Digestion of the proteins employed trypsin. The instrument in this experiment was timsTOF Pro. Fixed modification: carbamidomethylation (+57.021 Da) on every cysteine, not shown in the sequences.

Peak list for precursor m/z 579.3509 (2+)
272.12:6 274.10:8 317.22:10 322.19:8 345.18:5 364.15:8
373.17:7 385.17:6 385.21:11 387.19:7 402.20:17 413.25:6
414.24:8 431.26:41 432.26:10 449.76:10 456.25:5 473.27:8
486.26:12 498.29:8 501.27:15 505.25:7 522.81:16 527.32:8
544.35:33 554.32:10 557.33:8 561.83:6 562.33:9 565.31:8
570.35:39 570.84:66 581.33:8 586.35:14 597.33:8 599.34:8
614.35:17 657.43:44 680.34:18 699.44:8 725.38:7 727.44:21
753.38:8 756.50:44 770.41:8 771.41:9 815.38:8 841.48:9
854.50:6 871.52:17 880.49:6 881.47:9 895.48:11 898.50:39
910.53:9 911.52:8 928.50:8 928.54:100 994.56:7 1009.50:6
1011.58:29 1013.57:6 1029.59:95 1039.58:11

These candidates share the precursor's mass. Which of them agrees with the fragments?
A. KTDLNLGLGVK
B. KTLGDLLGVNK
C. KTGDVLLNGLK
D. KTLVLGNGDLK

The peptide is KTGDVLLNGLK (C). Looking at matched b and y ions, we get 4 for A, 3 for B, 16 for C and 5 for D.

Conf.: 99%
Fragment ions: 272.12 -> internal-GDV; 274.10 -> internal-TGD; 317.22 -> y3; 373.17 -> internal-TGDV; 385.17 -> b4-NH3; 385.21 -> internal-GDVL; 402.20 -> b4; 413.25 -> y4-H2O; 414.24 -> y4-NH3; 431.26 -> y4; 449.76 -> b9(2+); 473.27 -> a5; 501.27 -> b5; 527.32 -> y5-NH3; 544.35 -> y5; 570.35 -> parent-H2O(2+); 570.84 -> parent-NH3(2+); 586.35 -> a6; 597.33 -> b6-NH3; 614.35 -> b6; 657.43 -> y6; 699.44 -> a7; 727.44 -> b7; 756.50 -> y7; 841.48 -> b8; 854.50 -> y8-NH3; 871.52 -> y8; 880.49 -> b9-H2O; 881.47 -> b9-NH3; 898.50 -> b9; 910.53 -> y9-H2O; 911.52 -> y9-NH3; 928.54 -> y9; 994.56 -> b10-NH3; 1011.58 -> b10; 1029.59 -> y10
Probable co-eluting peptide: FDTIDKDFR [z=2] - 322.19 -> y2; 364.15 -> b3; 565.31 -> y4; 680.34 -> y5; 1009.50 -> y8